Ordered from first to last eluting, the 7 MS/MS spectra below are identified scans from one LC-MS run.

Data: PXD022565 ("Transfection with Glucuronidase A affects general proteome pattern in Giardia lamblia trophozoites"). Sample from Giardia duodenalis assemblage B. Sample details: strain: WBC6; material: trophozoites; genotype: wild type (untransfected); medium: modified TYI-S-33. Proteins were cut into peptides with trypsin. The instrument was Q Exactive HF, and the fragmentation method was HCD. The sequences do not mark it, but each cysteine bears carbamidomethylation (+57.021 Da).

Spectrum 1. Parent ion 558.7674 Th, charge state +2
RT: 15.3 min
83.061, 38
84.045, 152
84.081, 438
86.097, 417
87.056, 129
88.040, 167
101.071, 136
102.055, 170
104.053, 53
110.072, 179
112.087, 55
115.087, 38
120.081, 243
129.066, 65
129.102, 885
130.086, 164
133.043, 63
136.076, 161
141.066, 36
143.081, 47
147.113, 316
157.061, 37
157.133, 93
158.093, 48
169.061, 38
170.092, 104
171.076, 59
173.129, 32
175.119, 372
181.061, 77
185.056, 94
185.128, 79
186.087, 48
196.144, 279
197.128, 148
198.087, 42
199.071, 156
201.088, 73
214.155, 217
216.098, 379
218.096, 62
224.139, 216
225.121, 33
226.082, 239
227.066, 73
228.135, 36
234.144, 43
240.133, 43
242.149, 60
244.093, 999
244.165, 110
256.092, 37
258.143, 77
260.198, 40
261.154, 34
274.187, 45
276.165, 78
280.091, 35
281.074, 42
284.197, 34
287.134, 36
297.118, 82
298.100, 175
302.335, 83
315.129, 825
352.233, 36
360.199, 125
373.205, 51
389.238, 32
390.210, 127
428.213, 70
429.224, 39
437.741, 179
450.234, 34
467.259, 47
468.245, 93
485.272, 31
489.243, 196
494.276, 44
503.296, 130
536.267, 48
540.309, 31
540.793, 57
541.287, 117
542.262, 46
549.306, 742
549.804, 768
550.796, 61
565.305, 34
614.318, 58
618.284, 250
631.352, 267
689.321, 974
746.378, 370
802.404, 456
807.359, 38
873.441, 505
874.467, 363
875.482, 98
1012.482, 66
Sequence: NEAIAEEANR
Est. probability: 0.99
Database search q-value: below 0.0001 | Order not fixed by the main ion series: N1-E2, A8-N9
Ion assignments:
- y1, 175.119
- y3, 360.199
- y4, 489.243
- y5, 618.284
- y6, 689.321
- y7, 802.404
- y8, 873.441
- b2, 244.093
- b3, 315.129
- b4, 428.213
- y1-NH3, 158.093
- b2-H2O, 226.082
- b2-NH3, 227.066
- b3-H2O, 297.118
- b3-NH3, 298.100
- a1, 87.056
- a2, 216.098
- a3, 287.134
- Imm-E-H2O, 84.045
- Imm-L/I, 86.097
- Imm-E, 102.055
- Imm-R-NH3, 112.087

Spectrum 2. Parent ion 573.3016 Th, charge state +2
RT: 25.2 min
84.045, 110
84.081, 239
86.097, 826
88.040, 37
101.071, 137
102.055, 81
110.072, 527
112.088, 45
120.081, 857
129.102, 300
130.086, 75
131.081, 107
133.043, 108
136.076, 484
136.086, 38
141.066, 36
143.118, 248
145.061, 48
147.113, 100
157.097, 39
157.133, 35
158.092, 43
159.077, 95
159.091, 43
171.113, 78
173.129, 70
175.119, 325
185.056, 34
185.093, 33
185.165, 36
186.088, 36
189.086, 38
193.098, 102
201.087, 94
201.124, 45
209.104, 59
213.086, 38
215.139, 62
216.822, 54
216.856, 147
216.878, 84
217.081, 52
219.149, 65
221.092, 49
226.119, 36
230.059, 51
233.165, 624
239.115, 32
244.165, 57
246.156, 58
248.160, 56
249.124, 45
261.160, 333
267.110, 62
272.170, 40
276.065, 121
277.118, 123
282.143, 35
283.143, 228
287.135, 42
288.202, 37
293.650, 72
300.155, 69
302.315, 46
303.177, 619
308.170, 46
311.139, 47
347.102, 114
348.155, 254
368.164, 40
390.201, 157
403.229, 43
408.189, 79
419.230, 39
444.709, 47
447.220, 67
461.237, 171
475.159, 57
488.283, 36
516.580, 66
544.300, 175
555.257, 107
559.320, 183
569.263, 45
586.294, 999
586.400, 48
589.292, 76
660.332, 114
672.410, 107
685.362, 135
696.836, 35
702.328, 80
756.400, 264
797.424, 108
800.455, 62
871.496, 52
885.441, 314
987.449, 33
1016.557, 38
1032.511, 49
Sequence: IFEAVPADQR
Est. probability: 0.99
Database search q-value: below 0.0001 | Order not fixed by the main ion series: P6-D8
Ion assignments:
- y1, 175.119
- y2, 303.177
- y5, 586.294
- y5^2, 293.650
- y6, 685.362
- y7, 756.400
- y8, 885.441
- y9, 1032.511
- b2, 261.160
- b3, 390.201
- b4, 461.237
- y1-NH3, 158.092
- y5-NH3, 569.263
- a2, 233.165
- internal EA, 201.087
- internal FE-CO, 249.124
- internal FE, 277.118
- internal EAV-H2O, 282.143
- internal EAV, 300.155
- internal FEA, 348.155
- internal FEAV, 447.220
- Imm-E-H2O, 84.045
- Imm-L/I, 86.097
- Imm-D, 88.040
- Imm-Q, 101.071
- Imm-E, 102.055
- Imm-R-NH3, 112.088
- Imm-F, 120.081
Likely co-fragmented peptide: VAHEIGWQHAADVER/3 at m/z 573.29, with b2 171.113, b3 308.170, y3 403.229, y5 589.292, y6 660.332

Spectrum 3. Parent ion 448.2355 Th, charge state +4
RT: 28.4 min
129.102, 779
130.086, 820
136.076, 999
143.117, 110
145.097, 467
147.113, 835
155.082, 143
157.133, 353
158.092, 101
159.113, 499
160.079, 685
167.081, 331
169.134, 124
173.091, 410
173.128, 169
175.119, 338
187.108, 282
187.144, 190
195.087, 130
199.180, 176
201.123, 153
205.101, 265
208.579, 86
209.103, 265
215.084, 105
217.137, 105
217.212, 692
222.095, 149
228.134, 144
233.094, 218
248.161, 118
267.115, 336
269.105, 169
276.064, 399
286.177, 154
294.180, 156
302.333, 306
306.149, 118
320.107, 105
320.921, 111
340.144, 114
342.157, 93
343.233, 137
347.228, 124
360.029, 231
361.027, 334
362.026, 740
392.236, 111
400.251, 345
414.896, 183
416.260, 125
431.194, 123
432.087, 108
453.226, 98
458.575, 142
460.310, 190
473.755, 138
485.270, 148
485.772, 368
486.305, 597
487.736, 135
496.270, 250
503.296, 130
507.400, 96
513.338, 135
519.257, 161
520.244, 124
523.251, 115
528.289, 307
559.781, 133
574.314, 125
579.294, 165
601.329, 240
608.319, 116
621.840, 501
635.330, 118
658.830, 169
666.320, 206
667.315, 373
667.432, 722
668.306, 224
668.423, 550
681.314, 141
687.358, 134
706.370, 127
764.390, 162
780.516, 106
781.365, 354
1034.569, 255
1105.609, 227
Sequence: MTALMHAAQQGHIGPVK
Est. probability: 0.99
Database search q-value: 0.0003 | Order not fixed by the main ion series: M1-T2, A8-H12, P15-V16
Ion assignments:
- y1, 147.113
- y3, 343.233
- y4, 400.251
- y5, 513.338
- y10, 1034.569
- y11, 1105.609
- y12^2, 621.840
- y12^3, 414.896
- y13^2, 687.358
- y13^3, 458.575
- y14^3, 496.270
- b2, 233.094
- y1-H2O, 129.102
- y1-NH3, 130.086
- y9-NH3^2, 473.755
- b2-H2O, 215.084
- a2, 205.101
- internal TAL, 286.177
- internal MHA, 340.144
- internal ALMH, 453.226

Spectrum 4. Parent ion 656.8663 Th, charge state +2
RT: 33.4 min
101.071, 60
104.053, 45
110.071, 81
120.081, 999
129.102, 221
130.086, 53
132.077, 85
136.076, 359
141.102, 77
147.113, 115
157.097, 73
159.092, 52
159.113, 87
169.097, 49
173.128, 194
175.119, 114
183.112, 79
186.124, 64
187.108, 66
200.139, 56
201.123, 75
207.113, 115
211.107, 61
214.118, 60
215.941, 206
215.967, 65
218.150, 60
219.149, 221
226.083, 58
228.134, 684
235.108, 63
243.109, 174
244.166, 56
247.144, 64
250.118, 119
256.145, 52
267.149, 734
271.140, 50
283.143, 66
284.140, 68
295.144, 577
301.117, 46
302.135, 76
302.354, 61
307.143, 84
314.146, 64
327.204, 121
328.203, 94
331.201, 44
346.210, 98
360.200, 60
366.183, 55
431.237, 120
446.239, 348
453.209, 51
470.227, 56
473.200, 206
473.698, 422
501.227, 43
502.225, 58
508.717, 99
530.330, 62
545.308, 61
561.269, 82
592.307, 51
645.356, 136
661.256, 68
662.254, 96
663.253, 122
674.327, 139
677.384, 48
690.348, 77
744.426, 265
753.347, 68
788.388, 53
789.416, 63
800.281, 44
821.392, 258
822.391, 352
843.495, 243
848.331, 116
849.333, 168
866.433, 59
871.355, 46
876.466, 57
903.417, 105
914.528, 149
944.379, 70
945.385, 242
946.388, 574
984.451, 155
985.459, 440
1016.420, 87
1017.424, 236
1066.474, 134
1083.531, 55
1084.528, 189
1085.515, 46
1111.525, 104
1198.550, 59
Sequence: GVNQAVVDAIQAK
Est. probability: 0.90
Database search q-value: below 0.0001 | Order not fixed by the main ion series: G1-V2, A9-I10
Ion assignments:
- y1, 147.113
- y2, 218.150
- y3, 346.210
- y5, 530.330
- y6, 645.356
- y7, 744.426
- y8, 843.495
- y9, 914.528
- b2, 157.097
- b3, 271.140
- y1-NH3, 130.086
- y2-H2O, 200.139
- y2-NH3, 201.123
- b5-NH3, 453.209
- a2, 129.102
- Imm-Q, 101.071
Likely co-fragmented peptide: INVYFNEAAGGR/2 at m/z 655.83, with y1 175.119, b2 228.134, b3 327.204, y4 360.200, y5 431.237, y7 674.327, y8 821.392, y9 984.451

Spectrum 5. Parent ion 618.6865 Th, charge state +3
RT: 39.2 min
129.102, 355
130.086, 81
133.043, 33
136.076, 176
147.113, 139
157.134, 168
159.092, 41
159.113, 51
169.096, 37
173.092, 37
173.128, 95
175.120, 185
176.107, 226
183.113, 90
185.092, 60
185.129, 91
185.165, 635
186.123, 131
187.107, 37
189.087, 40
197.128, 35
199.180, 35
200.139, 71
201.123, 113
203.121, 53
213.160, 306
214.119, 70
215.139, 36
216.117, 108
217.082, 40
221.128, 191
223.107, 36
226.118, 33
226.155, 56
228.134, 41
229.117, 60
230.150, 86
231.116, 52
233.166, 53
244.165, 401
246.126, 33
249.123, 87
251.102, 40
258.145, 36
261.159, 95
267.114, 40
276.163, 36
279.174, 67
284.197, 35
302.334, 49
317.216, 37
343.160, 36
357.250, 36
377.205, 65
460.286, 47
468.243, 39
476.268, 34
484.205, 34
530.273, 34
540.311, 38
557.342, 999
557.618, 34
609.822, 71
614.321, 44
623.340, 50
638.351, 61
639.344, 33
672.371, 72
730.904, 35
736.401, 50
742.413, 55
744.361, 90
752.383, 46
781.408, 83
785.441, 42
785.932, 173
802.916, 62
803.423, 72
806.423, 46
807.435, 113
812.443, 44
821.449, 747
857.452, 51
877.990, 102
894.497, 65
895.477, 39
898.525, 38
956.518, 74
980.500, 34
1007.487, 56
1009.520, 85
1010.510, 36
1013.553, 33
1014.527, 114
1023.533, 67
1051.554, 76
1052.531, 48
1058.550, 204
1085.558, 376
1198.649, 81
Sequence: VLASTNRVDILDPALTR
Est. probability: 0.99
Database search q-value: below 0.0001 | Order not fixed by the main ion series: S4-R7, A14-L15
Ion assignments:
- y1, 175.120
- y2, 276.163
- y4, 460.286
- y5, 557.342
- y5^2, 279.174
- y6, 672.371
- y7, 785.441
- y8, 898.525
- y9, 1013.553
- y14^2, 785.932
- y15^2, 821.449
- y16^2, 877.990
- b2, 213.160
- b3, 284.197
- b7, 742.413
- b9, 956.518
- y3-H2O^2, 186.123
- y5-NH3, 540.311
- y15-H2O^2, 812.443
- a2, 185.165

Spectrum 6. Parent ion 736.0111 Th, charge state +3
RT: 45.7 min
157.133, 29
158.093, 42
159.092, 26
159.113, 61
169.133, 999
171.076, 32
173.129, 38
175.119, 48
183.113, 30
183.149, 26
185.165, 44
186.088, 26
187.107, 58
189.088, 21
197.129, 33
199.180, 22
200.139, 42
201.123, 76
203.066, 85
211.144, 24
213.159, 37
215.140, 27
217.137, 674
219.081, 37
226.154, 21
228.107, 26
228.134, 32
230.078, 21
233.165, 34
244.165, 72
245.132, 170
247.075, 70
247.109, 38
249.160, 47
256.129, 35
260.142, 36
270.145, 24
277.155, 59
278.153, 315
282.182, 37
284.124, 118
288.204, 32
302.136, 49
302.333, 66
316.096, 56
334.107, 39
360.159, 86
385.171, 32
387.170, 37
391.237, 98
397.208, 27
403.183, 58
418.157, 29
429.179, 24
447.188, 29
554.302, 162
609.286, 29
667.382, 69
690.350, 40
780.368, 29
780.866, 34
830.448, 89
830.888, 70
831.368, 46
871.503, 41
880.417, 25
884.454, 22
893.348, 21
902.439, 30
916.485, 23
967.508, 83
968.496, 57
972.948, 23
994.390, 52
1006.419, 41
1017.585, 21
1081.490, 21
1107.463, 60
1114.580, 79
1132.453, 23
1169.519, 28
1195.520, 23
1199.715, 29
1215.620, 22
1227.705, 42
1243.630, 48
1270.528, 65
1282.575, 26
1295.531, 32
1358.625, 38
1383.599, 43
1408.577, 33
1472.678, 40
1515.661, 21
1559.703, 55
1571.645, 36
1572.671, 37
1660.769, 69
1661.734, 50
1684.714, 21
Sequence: LMDSVTSNDEFHYIYIMK
Est. probability: 0.99
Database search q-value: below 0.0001 | Order not fixed by the main ion series: L1-M2, M17-K18
Ion assignments:
- y2, 278.153
- y3, 391.237
- y4, 554.302
- y5, 667.382
- y6, 830.448
- y7, 967.508
- y8, 1114.580
- y9, 1243.630
- y10, 1358.625
- y11, 1472.678
- y12, 1559.703
- y12^2, 780.368
- y13, 1660.769
- y13^2, 830.888
- y14^2, 880.417
- b2, 245.132
- b3, 360.159
- b4, 447.188
- y2-H2O, 260.142
- y16-NH3^2, 972.948
- b4-H2O, 429.179
- b8-NH3, 831.368
- a2, 217.137
- internal DSV-H2O, 284.124
- internal DSV, 302.136
- internal MDS-H2O, 316.096
- internal MDS, 334.107
- internal DSVT, 403.183
- internal TSND, 418.157
- y12^2 isotope, 780.866

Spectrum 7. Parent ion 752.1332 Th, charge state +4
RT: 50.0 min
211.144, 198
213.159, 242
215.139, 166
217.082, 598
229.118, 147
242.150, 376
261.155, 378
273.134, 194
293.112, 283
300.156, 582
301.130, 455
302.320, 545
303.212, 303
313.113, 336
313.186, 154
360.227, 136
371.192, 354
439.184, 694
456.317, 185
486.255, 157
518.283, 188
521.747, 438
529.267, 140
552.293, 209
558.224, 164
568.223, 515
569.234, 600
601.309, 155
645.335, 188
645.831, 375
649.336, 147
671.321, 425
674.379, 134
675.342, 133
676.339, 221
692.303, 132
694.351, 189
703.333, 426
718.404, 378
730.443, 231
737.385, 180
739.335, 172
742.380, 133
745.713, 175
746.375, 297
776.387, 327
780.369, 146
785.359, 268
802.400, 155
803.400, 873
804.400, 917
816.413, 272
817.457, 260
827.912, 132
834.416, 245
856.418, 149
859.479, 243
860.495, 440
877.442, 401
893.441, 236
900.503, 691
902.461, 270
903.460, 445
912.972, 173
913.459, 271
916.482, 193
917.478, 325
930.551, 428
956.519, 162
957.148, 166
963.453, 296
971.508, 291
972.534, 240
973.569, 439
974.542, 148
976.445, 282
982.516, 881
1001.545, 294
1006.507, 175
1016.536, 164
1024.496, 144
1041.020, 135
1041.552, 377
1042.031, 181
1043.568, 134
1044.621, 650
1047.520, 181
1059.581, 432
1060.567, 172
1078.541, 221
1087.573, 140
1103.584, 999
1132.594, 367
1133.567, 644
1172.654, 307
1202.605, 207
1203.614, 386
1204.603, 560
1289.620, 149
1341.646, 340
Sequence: HYADALGGKEPIVEAIHAGLECGEIISR
Est. probability: 0.99
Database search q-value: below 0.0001 | Order not fixed by the main ion series: H1-Y2, A3-A5, P11-I12, E14-A15, G19-L20, G23-R28
Ion assignments:
- y6, 674.379
- y7, 834.416
- y8, 963.453
- y10, 1133.567
- y11, 1204.603
- y12, 1341.646
- y15^2, 827.912
- y16^2, 877.442
- y18^2, 982.516
- y26^3, 902.461
- b2, 301.130
- b5, 558.224
- b6, 671.321
- b8, 785.359
- b9, 913.459
- b10^2, 521.747
- b15^2, 776.387
- b17^3, 601.309
- y7-H2O, 816.413
- b10-H2O, 1024.496
- a2, 273.134
- internal ALG, 242.150
- internal DAL, 300.156
- internal ADAL, 371.192